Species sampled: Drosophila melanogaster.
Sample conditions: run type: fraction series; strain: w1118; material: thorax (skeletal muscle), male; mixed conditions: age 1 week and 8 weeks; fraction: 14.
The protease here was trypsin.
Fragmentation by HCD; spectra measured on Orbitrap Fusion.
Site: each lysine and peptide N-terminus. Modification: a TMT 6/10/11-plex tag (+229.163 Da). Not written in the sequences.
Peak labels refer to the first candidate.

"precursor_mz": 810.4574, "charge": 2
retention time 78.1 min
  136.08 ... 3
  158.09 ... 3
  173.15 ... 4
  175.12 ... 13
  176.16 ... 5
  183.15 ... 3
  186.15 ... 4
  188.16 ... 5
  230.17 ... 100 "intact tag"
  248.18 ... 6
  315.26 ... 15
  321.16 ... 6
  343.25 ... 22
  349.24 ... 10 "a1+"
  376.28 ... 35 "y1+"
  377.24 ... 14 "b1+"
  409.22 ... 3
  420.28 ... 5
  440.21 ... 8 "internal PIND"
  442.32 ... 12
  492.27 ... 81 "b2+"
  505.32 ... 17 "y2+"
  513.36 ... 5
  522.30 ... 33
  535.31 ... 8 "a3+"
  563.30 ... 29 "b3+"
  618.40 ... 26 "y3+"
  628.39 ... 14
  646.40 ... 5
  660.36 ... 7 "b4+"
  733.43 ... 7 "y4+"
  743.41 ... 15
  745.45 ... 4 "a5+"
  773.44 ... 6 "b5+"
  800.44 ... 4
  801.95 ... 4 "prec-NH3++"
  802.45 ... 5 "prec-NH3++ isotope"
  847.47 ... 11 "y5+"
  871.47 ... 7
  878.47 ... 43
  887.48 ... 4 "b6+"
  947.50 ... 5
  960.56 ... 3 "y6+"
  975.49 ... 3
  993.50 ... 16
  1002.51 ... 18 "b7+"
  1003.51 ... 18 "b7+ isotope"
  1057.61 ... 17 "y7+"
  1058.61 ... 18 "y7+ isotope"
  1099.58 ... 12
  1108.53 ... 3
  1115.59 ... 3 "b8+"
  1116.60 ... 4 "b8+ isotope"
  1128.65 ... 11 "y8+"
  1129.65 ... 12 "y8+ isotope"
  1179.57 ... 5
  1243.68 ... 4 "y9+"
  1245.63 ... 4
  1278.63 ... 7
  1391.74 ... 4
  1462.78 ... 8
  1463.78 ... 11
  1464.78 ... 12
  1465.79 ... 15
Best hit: FDAPINDIEK
ID confidence: 99%
Calculated monoisotopic mass: 1618.8972 Da; Error: +1.9 ppm; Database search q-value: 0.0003; Observed mass: 1618.900 Da